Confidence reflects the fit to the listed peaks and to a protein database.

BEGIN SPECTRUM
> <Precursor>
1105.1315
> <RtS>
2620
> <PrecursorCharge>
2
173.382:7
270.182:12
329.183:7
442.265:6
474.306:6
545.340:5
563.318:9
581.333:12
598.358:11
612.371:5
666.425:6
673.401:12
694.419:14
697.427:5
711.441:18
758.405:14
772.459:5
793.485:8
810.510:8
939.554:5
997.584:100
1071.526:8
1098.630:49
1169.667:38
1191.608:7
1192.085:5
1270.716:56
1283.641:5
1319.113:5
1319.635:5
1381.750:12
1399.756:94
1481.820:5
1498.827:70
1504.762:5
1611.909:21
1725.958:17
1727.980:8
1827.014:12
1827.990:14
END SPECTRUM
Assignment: VGILTNLVETATPQVQASVLR
Probability: 0.99
Lower-ranked matches: none in contention
Mods: none
Formula: C97H169N27O31
Mass error: +0.3 ppm
Cleavages seen: 13 of 20
Protein: Glutamyl-tRNA(Gln) amidotransferase subunit A (gatA1, A0A0D8FW34)
Position in protein: 263-283
Stretches of unproven order: V1-I3, P13-V15, S18-R21
Matched peaks: y9 (997.584); y13 (1399.756); y14 (1498.827); y12 (1270.716); y10 (1098.630); y11 (1169.667); y15 (1611.909); b7 (711.441); y16 (1725.958); b7-17 (694.419); y17 (1827.014); y6 (673.401); y13-18 (1381.750); b6-17 (581.333); b3 (270.182); b6 (598.358); b8-17 (793.485); b8 (810.510); int. LTN (329.183); y4 (474.306); int. ILTN (442.265); y5 (545.340); b9 (939.554)

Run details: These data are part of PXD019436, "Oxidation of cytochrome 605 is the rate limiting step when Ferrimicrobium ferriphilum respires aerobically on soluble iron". In terms of species, the sample is from Ferrimicrobium acidiphilum DSM 19497. Digest: trypsin. The peptide ions were fragmented by HCD; the mass spectrometer was Orbitrap Fusion.